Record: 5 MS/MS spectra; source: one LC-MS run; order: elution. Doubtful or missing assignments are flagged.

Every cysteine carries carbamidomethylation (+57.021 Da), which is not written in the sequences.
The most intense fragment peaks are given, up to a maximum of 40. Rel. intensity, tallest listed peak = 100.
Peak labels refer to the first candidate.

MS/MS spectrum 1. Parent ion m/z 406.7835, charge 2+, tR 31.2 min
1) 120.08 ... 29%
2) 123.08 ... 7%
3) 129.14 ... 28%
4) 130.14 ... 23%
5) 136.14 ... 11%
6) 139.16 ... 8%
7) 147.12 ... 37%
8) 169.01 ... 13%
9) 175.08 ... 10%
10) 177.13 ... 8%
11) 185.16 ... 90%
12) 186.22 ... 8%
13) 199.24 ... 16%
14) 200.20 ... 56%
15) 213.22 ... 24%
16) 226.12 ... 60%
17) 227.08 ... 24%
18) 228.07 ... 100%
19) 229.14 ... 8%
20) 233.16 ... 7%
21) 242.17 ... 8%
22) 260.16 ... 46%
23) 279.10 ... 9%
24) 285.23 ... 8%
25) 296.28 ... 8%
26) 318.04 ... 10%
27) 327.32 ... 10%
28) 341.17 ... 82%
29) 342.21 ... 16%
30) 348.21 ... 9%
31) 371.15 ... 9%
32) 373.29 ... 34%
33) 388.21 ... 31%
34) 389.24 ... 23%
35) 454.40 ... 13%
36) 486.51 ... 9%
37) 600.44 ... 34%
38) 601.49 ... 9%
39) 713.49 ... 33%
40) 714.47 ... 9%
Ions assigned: 147.12 is y1, 260.16 is y2, 373.29 is y3, 486.51 is y4, 600.44 is y5, 713.49 is y6, 213.22 is b2, 327.32 is b3, 129.14 is y1-H2O, 242.17 is y2-H2O, 185.16 is a2, 601.49 is y5 isotope, 714.47 is y6 isotope
Putative peptide: VLNIILK (weak); or VLNLILK (very weak)

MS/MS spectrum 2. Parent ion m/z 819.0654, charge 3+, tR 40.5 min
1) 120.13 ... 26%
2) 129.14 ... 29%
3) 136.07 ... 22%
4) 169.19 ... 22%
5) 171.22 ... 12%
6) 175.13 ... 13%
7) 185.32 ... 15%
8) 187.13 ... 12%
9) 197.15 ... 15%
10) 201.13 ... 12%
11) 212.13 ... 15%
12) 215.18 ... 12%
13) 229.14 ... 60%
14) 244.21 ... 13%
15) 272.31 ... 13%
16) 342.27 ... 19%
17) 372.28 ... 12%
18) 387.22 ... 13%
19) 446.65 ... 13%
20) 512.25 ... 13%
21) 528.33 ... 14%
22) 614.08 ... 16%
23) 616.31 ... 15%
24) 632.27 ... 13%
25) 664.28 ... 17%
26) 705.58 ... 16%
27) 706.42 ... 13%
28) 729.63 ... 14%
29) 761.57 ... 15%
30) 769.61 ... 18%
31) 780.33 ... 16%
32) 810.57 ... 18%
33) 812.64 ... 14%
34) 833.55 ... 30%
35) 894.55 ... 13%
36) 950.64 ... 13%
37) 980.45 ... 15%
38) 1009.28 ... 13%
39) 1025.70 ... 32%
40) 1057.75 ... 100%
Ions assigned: 175.13 is y1, 833.55 is y7, 980.45 is y8, 1009.28 is y17(2+), 1057.75 is y18(2+), 705.58 is y18(3+), 229.14 is b2, 342.27 is b3, 215.18 is y2-NH3, 212.13 is b2-NH3, 729.63 is b13-H2O(2+), 201.13 is a2, 950.64 is b9-H2O or y16-H2O(2+), 120.13 is immonium F, 136.07 is immonium Y
Putative peptide: NNIPVTEISDYTKFPEIM[+15.9949]DGR (strong)

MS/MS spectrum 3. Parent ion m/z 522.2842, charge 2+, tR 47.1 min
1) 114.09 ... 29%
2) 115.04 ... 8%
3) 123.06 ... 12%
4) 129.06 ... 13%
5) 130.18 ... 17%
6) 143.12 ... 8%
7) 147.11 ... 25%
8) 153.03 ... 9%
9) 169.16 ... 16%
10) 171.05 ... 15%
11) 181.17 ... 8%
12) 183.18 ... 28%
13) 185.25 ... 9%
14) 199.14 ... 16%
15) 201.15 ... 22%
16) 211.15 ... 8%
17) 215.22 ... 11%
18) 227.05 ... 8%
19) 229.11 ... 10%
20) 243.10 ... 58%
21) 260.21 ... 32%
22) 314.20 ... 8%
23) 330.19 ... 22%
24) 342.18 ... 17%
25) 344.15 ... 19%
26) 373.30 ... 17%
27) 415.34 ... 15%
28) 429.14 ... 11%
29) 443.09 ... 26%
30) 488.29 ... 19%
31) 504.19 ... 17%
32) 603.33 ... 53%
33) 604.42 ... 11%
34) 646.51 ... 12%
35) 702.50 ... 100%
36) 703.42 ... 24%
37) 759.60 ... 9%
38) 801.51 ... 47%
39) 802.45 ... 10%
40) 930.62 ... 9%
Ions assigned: 147.11 is y1, 603.33 is y5, 415.34 is y7(2+), 930.62 is y8, 215.22 is b2, 344.15 is b3, 129.06 is y1-H2O, 130.18 is y1-NH3, 604.42 is y5 isotope
Putative peptide: LTEPLDIDK (moderate)

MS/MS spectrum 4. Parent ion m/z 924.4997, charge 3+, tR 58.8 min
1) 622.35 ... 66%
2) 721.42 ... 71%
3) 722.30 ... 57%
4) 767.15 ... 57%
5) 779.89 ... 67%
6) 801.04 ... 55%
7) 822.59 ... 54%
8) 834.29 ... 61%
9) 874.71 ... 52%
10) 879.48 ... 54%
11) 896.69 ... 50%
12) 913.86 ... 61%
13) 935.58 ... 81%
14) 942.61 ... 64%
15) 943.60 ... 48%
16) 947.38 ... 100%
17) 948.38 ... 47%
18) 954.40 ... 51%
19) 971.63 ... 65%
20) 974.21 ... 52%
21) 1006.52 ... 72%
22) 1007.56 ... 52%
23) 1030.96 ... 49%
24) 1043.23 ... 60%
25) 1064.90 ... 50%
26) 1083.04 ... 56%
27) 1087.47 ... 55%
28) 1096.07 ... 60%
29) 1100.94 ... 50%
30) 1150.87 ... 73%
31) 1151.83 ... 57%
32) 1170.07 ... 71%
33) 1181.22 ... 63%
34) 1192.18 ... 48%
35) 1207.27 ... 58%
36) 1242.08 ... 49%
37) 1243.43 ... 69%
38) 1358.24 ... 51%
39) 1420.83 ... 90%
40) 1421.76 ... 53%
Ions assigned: nothing assigned
Putative peptide: no reliable match

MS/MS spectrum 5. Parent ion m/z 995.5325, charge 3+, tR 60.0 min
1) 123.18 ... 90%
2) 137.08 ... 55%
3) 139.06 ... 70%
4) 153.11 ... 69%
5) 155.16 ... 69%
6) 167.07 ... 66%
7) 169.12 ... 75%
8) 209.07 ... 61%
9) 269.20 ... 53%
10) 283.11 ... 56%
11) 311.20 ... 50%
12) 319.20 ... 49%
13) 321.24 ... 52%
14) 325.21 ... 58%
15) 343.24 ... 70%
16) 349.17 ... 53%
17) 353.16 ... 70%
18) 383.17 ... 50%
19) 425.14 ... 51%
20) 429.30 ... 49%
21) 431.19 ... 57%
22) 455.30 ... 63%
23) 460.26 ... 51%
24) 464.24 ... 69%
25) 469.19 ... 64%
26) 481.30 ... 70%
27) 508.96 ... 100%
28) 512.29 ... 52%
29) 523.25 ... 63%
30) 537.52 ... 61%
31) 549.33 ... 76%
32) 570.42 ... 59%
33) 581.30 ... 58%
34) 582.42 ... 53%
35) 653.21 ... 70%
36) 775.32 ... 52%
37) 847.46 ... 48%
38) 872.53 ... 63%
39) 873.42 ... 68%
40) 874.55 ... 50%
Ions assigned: nothing assigned
Putative peptide: unknown

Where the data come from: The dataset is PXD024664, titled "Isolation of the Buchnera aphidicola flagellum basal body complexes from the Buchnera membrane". The sample comes from Buchnera aphidicola str. APS (Acyrthosiphon pisum). The sample: strain: APS (symbiont of Acyrthosiphon pisum); material: Buchnera cells isolated from pea aphids; host: Acyrthosiphon pisum line LSR1, 4th instar. Digestion of the proteins employed trypsin. Measured on Orbitrap Fusion. Fragment tolerance: 0.5 m/z.